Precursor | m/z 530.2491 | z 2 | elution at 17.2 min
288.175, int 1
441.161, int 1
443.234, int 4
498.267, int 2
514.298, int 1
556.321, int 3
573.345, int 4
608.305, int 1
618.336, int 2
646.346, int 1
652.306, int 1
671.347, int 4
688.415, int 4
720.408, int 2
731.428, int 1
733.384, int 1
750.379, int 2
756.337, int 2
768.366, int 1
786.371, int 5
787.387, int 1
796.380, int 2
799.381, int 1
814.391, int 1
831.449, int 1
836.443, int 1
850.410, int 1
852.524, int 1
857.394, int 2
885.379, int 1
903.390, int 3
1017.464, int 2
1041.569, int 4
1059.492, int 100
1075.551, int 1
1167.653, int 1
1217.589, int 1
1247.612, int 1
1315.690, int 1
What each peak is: y3-17 (443.234), y4-17 (556.321), y4 (573.345), y5-17 (671.347), b6 (756.337), y6-17 (786.371), b7 (885.379), precursor (1059.492)
Peptide call: C(pyrocam)LDDLRER
Match confidence: 40%
Other contenders: none
Measured neutral mass: 1058.484 Da

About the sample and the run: organism=Mus musculus. Digestion enzyme: trypsin. Instrument | timsTOF Pro.